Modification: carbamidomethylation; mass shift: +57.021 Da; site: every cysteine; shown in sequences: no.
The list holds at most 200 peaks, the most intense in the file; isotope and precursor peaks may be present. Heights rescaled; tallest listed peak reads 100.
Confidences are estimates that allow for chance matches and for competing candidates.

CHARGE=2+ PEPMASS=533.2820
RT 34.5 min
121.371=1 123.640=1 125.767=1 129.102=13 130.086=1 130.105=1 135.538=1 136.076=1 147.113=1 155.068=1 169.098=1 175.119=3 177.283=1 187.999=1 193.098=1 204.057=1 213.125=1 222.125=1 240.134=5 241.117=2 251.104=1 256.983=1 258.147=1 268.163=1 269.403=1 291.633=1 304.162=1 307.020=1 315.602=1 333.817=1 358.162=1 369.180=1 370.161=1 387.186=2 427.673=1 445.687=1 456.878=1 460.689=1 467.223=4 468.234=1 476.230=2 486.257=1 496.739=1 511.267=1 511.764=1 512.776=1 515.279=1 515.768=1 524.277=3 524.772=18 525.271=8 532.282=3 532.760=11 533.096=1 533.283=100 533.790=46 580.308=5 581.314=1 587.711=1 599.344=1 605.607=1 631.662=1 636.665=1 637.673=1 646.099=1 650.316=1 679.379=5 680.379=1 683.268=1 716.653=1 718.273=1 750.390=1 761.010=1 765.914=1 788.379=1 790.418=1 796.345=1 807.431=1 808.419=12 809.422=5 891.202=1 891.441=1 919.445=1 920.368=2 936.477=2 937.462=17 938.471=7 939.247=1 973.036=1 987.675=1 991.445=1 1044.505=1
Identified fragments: 136.076 = imm. Y, 175.119 = y1, 240.134 = b2-H2O, 241.117 = b2-NH3, 258.147 = b2, 304.162 = y2, 358.162 = int(EEV), 369.180 = b3-H2O, 370.161 = b3-NH3, 387.186 = b3, 467.223 = y3, 486.257 = b4, 524.277 = precursor-H2O++, 524.772 = precursor-NH3++, 525.271 = precursor-NH3++ isotope, 533.283 = precursor++, 580.308 = y4, 581.314 = y4 isotope, 599.344 = b5, 679.379 = y5, 680.379 = y5 isotope, 790.418 = y6-H2O, 808.419 = y6, 809.422 = y6 isotope, 891.441 = b7, 919.445 = y7-H2O, 937.462 = y7, 938.471 = y7 isotope
Shortlist:
- KEEVLYQ[Deamidated]R | 99%
Mods: deamidation on Q7; Monoisotopic mass: 1064.5502 Da; Mass error: -0.7 ppm; Backbone bonds with an ion: 7 of 7; Precursor neutral mass: 1064.549 Da

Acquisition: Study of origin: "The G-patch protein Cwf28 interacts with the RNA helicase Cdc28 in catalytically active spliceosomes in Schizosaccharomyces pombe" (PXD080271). The sample was sourced from Schizosaccharomyces pombe. The sample: strain: h- cwf28-TAP::KanMX4; genotype: Cwf28 C-terminally TAP-tagged; material: tandem affinity purification eluate from cells; treatment: bait: Cwf28-TAP; medium: YE + 5S, 32 °C; extract: tandem affinity purification, tryptic digest. The protease used was trypsin. Setup: LTQ Orbitrap Elite, HCD.